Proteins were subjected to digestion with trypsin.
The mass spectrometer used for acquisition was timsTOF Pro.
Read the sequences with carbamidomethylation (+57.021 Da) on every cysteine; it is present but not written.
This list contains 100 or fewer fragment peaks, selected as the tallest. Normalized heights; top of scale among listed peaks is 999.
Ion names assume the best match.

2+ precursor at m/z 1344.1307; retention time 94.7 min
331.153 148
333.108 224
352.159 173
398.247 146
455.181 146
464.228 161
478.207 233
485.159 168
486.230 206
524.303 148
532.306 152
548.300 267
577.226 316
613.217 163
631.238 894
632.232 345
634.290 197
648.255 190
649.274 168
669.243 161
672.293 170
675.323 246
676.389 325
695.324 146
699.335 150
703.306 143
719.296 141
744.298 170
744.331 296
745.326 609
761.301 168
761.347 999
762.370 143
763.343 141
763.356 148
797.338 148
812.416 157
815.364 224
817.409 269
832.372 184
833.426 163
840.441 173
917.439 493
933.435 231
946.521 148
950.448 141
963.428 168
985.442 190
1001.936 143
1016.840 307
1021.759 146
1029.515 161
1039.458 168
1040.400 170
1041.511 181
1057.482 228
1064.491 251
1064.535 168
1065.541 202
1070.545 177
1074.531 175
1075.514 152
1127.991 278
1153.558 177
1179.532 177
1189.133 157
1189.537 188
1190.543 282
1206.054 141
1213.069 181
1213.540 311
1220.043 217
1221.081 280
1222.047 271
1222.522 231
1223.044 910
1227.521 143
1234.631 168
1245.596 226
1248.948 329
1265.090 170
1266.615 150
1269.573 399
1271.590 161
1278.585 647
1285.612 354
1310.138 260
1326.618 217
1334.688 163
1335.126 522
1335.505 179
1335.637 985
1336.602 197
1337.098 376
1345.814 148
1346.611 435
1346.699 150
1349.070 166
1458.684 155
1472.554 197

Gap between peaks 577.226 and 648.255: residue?
Spacing 71.029 -> alanine (A), residue mass 71.037.

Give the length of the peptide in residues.
24 residues long.

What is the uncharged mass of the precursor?
(m/z − 1.00728) × 2 = 2686.247 Da.

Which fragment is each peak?
y5 548.30, b5 577.23, b6-NH3 631.24, b6 648.26, y6 676.39, y12 2+ 699.34, b7-NH3 744.33, b7 761.35, b8-NH3 815.36, b8 832.37, y9 1041.51, b10-NH3 1057.48, b20 2+ 1127.99, b11 1189.54, b22-NH3 2+ 1213.54, b22 2+ 1222.05, b23-H2O 2+ 1269.57, y23-NH3 2+ 1271.59, b23 2+ 1278.59, precursor-H2O 2+ 1335.13, precursor-NH3 2+ 1335.64

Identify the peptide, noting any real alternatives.
QAFDDAIAELDTLNEDSYKDSTLI
Confidence: near certain
Other candidates: none found